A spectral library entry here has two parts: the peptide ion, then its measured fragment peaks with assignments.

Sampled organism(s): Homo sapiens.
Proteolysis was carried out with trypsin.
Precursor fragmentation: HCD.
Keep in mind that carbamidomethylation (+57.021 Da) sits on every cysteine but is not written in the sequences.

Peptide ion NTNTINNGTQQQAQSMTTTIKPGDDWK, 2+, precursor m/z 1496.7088
118.399|21
120.531|28
147.112|24 (y(1))
163.519|24
216.099|43 (b(2))
222.836|30
248.565|31
333.192|290 (y(2))
385.137|65 (internal PGDD)
413.176|145 (b(4)-H2O)
431.185|89 (b(4))
448.220|83 (y(3))
481.506|42
526.262|79 (b(5)-H2O)
552.994|44
699.312|82 (y(6)-H2O)
717.322|999 (y(6))
845.417|502 (y(7))
1003.182|45
1059.536|85 (y(9))
1084.068|45
1160.592|154 (y(10))
1168.546|66 (b(11)-H2O)
1169.081|65
1225.568|149
1261.642|194 (y(11))
1332.634|72
1392.705|56 (y(12))
1440.169|61
1479.174|73
1479.701|213 (y(13))
1487.711|83 (precursor-H2O++)
1488.201|558 (precursor-NH3++)
1678.806|53 (y(15))
1679.792|67
2049.782|59
Confidence: almost certain, 99%

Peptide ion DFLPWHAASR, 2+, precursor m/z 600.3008
110.072|46 (immonium H)
120.081|50 (immonium F)
125.071|29
136.076|22
143.118|43
171.113|20
175.087|28
175.119|40 (y(1))
209.104|18
217.098|19
233.165|20
235.108|541 (a(2))
244.092|15
256.144|73
262.151|23 (y(2))
263.103|651 (b(2))
271.145|36 (y(5)++)
271.647|37
284.139|110
300.168|17
331.164|19
333.189|55 (y(3))
364.687|34
365.187|37
369.680|17
370.181|17
376.187|49 (b(3))
377.190|52
404.225|150 (y(4))
404.709|38
412.712|153 (y(7)++)
413.213|489
413.714|653
421.198|27 (internal PWH)
422.201|37
469.257|19 (y(8)++)
469.755|88
470.257|176
508.264|36
514.299|60
541.284|209 (y(5))
542.287|261
573.852|23
581.331|21
592.298|17
592.796|28
603.368|16
627.384|23
727.364|38 (y(6))
728.366|98
729.366|116
790.450|21
798.390|15
807.402|15
808.403|23
809.396|21
824.417|226 (y(7))
825.419|738
826.422|999
831.424|23
905.472|44
938.505|23
939.505|58
1016.505|17
Confidence: almost certain, 99%

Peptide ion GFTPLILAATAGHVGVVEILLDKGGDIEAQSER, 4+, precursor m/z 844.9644
120.082|139 (immonium F)
129.103|70
134.995|82
143.119|175
147.114|49
171.114|255
177.104|292 (a(2))
181.098|69
183.151|130
201.126|44
205.099|237 (b(2))
211.146|233
229.121|49
251.079|376
260.142|49
260.200|66
286.142|391 (internal GDI)
294.184|92 (internal TPL-H2O)
306.148|145 (b(3))
312.195|46 (internal TPL)
324.230|162 (internal PLI)
371.232|191
373.283|51
399.227|275
437.314|54 (internal PLIL)
470.300|83 (internal LLDK)
498.297|164
508.356|47 (internal PLILA)
590.297|93 (y(5))
594.382|67
595.297|61 (y(11)++)
611.366|50 (b(6)-H2O)
633.440|65
690.460|762
719.345|59 (y(6))
769.430|49
789.535|449
789.687|73
789.937|78
832.431|108 (y(7))
840.463|42 (precursor-H2O++++)
840.713|43 (precursor-NH3++++)
840.960|68 (precursor-NH3++++ isotope)
855.791|66
879.139|98 (y(26)+++)
902.620|156
916.838|119 (y(27)+++)
928.557|51
954.534|114 (y(28)+++)
992.551|85
1004.472|71 (y(9))
1014.541|121 (y(19)++)
1017.642|534
1024.573|113 (y(30)+++)
1061.493|302 (y(10))
1064.079|65 (y(20)++)
1088.682|138
1161.119|47 (y(22)++)
1161.620|94 (y(22)++ isotope)
1187.750|999
1190.598|44
1282.685|88 (y(25)++)
1304.623|80 (y(12))
1417.713|47 (y(13))
Confidence: almost certain, 99%

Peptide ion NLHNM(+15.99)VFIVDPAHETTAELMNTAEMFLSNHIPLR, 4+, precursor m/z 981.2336
110.072|357 (immonium H)
120.081|124 (immonium F)
175.119|136 (y(1))
198.087|65
200.139|72 (a(2))
252.110|86 (internal HN)
283.144|54
306.155|53 (internal PAH)
311.140|75
347.181|112 (b(3)-H2O)
365.192|198 (b(3))
385.255|999 (y(3))
435.198|53 (internal PAHE)
479.235|111 (b(4))
498.339|199 (y(4))
548.815|76 (y(9)++)
626.273|78 (b(5))
635.399|135 (y(5))
708.326|55
725.338|111 (b(6))
749.444|98 (y(6))
817.385|70 (b(14)++)
826.397|60
832.397|76 (b(22)+++)
836.475|459 (y(7))
837.497|163
852.414|66 (y(22)+++)
852.760|75
853.084|82
872.412|113 (b(7))
908.454|143 (y(24)+++)
909.104|129
924.711|69
924.953|129
925.208|86
949.557|276 (y(8))
950.581|115
955.463|53
965.481|58
972.467|103
973.457|70
977.254|76
977.475|88
977.724|62
985.489|85 (b(8))
986.489|95 (b(8) isotope)
1010.485|61
1018.480|204 (b(18)++)
1066.517|55 (y(28)+++)
1067.521|59 (b(9)-NH3)
1075.024|159 (b(19)++)
1084.559|75 (b(9))
1094.539|53 (y(19)++)
1096.628|276 (y(9))
1135.582|93 (b(10)-CH4SO)
1140.545|91 (b(20)++)
1145.074|67 (y(20)++)
1145.569|106 (y(20)++ isotope)
1182.566|56 (b(10)-NH3)
1199.584|237 (b(10))
1227.673|175 (y(10))
1356.700|142 (y(11))
1367.667|66 (b(12))
1427.747|99 (y(12))
Confidence: almost certain, 99%